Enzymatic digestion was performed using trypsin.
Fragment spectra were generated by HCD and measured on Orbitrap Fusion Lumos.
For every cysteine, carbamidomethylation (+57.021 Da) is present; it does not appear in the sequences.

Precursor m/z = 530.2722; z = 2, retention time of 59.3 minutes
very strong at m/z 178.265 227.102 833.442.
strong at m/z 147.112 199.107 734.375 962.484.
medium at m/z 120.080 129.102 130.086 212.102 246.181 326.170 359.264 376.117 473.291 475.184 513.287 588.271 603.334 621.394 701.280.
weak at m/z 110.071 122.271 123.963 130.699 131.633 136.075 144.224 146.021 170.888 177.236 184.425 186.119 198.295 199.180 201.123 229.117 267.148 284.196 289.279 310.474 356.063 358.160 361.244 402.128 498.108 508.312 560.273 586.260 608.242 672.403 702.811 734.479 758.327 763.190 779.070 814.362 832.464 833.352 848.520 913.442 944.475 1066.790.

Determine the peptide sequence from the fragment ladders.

A precursor at m/z 530.2722 with charge 2+ means a neutral mass of 1058.530 Da.

The y series goes from the C-terminus, and its starting value is water plus a proton (19.018):
y1 147.112: +128.094 = K
y2 246.181: +99.069 = V
y3 359.264: +113.083 = L/I
y5 603.334: +244.070 = perhaps D + E, or M(+15.99) + P (order unknown)
y6 734.375: +131.041 = M
y7 833.442: +99.067 = V
y8 962.484: +129.042 = E
From the final y ion to the whole peptide (MH+): 97.05 = P

The b ladder begins at 1.007 (a proton) and is read from the N-terminus:
b2 227.102: +226.095 = perhaps E + P (order unknown)
b3 326.170: +99.068 = V
b(n) 701.280: +375.110 = a stretch of undetermined residues
b(n) 814.362: +113.082 = L/I
What remains between the final b ion and the whole peptide (MH+, less water)? 227.16 = perhaps K + V (order unknown)

Putting the steps together: PEVM{244.070}LVK. This is not a full sequence. I and L are not distinguished.

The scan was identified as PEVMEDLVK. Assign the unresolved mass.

244.070: ED, 244.070 by calculation
Calculated mass 1058.532 Da; observed 1058.530 Da.

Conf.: almost certain
Explained peaks: 147.112 (y1), 246.181 (y2), 359.264 (y3), 603.334 (y5), 734.375 (y6), 833.442 (y7), 962.484 (y8), 227.102 (b2), 326.170 (b3), 701.280 (b6), 814.362 (b7), 129.102 (y1-H2O), 130.086 (y1-NH3), 944.475 (y8-H2O), 199.107 (a2), 201.123 (int(EV-CO)), 229.117 (int(EV)), 358.160 (int(EDL)), 376.117 (int(MED)), 475.184 (int(VMED))